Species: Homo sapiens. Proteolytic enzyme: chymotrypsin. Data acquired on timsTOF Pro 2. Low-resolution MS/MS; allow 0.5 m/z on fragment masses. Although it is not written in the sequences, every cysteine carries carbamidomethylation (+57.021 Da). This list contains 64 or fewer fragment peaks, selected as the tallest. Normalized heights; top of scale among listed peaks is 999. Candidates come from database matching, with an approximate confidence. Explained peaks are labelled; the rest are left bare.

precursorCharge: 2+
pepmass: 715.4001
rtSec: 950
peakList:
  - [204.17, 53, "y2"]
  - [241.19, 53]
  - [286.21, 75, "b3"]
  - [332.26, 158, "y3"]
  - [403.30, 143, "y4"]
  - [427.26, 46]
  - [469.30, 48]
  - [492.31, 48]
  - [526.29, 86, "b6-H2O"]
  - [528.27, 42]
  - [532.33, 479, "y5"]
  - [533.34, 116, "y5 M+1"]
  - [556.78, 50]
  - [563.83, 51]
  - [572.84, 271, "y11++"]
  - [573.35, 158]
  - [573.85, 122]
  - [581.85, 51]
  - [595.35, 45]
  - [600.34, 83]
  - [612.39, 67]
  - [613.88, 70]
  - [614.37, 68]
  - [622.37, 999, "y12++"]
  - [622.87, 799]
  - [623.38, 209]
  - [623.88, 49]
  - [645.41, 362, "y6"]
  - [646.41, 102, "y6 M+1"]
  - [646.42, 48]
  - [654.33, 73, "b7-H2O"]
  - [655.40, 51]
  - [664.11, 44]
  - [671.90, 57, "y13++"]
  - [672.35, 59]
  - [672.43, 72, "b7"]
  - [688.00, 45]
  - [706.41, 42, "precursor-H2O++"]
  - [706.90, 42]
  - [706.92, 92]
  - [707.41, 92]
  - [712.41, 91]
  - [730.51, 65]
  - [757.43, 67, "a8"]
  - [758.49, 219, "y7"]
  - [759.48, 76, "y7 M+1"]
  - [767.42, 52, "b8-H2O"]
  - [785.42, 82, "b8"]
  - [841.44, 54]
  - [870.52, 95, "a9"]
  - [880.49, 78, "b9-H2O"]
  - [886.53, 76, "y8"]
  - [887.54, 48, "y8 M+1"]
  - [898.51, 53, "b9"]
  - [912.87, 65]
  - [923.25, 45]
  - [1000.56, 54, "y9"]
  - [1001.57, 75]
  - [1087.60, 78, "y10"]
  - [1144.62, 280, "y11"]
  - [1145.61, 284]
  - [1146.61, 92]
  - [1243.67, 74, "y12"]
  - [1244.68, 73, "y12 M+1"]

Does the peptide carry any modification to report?
No, nothing to report.

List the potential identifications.
SVVGSNQLIEAKGK, 99%

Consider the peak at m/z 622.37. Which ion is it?
m/z 622.37 corresponds to y12++, i.e. the last 12 residues (VGSNQLIEAKGK), charge 2+.

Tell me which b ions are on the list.
b3, b7, b8 and b9.

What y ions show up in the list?
y2, y3, y4, y5, y6, y7, y8, y9, y10, y11, y12 and y13.